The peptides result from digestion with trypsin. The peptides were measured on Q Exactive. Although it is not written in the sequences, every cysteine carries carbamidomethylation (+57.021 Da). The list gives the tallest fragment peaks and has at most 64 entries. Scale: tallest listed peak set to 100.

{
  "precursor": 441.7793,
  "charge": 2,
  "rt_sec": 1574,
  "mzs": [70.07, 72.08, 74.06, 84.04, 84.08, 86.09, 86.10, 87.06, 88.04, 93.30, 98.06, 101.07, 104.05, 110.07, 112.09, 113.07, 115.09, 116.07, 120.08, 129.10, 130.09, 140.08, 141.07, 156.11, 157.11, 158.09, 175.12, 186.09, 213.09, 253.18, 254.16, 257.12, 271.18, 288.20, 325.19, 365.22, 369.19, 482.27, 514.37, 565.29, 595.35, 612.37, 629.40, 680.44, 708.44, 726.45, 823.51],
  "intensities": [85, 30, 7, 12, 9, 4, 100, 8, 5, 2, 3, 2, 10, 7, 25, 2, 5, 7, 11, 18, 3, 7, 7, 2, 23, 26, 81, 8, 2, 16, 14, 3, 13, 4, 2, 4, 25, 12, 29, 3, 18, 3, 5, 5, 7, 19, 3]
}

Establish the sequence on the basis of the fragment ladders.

The precursor has m/z 441.7793 and charge 2+, which gives a neutral mass of 881.544 Da.

Here is the y series, read from the C-terminus and starting from water plus a proton (19.018):
y1 175.12: +156.10 = R
y2 288.20: +113.08 = L/I
y4 514.37: +226.17 = perhaps L/I + L/I
y5 629.40: +115.03 = D
y6 726.45: +97.05 = P
From the last y ion to the whole peptide (MH+): 156.10 = R

b ions: N-terminus first, starting mass one proton (1.007):
b2 254.16: +253.15 = a gap that fits P + R (order open)
b3 369.19: +115.03 = D
b4 482.27: +113.08 = L/I
b5 595.35: +113.08 = L/I
b6 708.44: +113.09 = L/I
Delta mass, final b ion to full peptide (MH+ minus water): 156.10 = R

The match is RPDLIIR (calculated mass 881.545 Da). The mass differences alone cannot distinguish L from I.

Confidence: 99%
Peaks accounted for:
70.07 P immonium
86.10 L/I immonium
88.04 D immonium
112.09 R-NH3 immonium
157.11 y1-H2O
158.09 y1-NH3
175.12 y1
213.09 PD internal
254.16 b2
271.18 y2-NH3
288.20 y2
369.19 b3
482.27 b4
514.37 y4
595.35 b5
612.37 y5-NH3
629.40 y5
680.44 a6
708.44 b6
726.45 y6